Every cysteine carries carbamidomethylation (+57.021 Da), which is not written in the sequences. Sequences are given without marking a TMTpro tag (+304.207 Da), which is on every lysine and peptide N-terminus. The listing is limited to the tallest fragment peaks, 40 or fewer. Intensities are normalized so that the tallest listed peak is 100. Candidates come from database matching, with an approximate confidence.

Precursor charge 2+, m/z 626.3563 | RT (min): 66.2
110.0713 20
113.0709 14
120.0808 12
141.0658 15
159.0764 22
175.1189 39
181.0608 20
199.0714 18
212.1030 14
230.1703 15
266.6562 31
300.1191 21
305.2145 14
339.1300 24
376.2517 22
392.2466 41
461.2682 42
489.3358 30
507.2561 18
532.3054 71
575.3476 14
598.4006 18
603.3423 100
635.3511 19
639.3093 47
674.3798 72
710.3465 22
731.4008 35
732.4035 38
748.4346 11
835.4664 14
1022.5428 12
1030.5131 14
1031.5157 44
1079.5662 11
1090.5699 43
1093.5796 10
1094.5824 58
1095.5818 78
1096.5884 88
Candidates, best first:
* CLGISLER (fairly high, 90%)
Elemental formula: C47[13C]7H95N13[15N]2O16S
Calculated mass: 1250.6977 Da
Precursor error: +0.2 ppm
Source protein: N-acetylgalactosamine kinase (Galk2, Q68FH4)
Position in protein: 303-310
Organism: Mus musculus
Order taken from the database: C1-L2, L6-E7
Annotation: {"y(1)": 175.1189, "tag ion": 305.2145, "b(3)": 635.3511, "y(6)": 674.3798, "b(4)": 748.4346, "b(5)": 835.4664}

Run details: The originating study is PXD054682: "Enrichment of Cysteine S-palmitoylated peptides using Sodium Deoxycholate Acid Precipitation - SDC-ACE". The study's record names Acyrthosiphon pisum and Mus musculus. Sample conditions: material: tissue membrane protein fraction (pooled TMT mix of six tissues); tmt channels: kidney, heart, brain, liver, brown adipose tissue, white adipose tissue (2 replicates each), tissue mixture; extract: SDC-ACE enriched de-palmitoylated peptides; method: TMTpro labelling, high pH RP fractionation, Orbitrap Exploris 480, HCD; fraction: high pH fraction 05. Digested with trypsin. Peptide fragmentation: HCD.